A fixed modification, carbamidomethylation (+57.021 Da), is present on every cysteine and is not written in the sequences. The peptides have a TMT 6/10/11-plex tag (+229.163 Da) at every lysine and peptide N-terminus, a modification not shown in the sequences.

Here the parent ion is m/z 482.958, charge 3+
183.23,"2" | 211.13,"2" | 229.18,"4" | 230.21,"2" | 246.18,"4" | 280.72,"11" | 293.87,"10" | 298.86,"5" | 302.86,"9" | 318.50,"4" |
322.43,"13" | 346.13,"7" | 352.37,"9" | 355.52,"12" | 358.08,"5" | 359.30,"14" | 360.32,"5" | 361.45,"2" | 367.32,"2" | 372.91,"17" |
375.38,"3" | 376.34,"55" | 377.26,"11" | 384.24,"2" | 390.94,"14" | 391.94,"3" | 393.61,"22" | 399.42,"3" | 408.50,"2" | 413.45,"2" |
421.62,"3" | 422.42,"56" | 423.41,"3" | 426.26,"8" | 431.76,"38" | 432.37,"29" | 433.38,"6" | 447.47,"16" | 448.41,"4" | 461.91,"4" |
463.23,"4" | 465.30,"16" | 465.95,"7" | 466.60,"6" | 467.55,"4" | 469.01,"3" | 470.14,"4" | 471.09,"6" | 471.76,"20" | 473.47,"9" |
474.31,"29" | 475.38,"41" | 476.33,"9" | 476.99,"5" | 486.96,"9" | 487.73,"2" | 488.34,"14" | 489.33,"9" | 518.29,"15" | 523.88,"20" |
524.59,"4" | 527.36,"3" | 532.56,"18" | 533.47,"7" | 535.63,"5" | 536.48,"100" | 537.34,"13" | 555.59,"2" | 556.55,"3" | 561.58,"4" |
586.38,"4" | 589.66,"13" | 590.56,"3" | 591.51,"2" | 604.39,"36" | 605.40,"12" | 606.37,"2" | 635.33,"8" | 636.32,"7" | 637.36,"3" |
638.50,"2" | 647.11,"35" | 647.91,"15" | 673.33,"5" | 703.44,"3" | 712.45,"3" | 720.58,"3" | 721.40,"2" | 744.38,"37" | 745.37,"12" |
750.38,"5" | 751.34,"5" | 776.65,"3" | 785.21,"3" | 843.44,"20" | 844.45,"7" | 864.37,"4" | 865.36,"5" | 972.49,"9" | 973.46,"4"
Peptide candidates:
1. GITENVLDK (prob. 98%)
Mods: only the fixed ones
Formula: C58[13C]8H113N13[15N]2O20
Theoretical neutral mass: 1445.8495 Da
Backbone bonds with an ion: 3 of 8
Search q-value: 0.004
Neutral mass: 1445.852 Da
Identified fragments: b8++ (536.48), b6++ (422.42), y1 (376.34), b5 (744.38), y3 (604.39), b6 (843.44), b5++ (372.91), y1-NH3 (359.30), y3 13C (605.40), b5 13C (745.37), y1 13C (377.26), y4++ (352.37), y3++ (302.86), b6 13C (844.45), y1-NH3 13C (360.32), y4 (703.44)

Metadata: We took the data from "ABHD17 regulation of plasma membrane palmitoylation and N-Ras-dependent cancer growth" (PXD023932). The sample was obtained from Homo sapiens. Experimental condition: strain: OCI-AML3; material: cells. Digestion enzyme: trypsin. Acquired with CID fragmentation. Fragment tolerance: 0.5 m/z.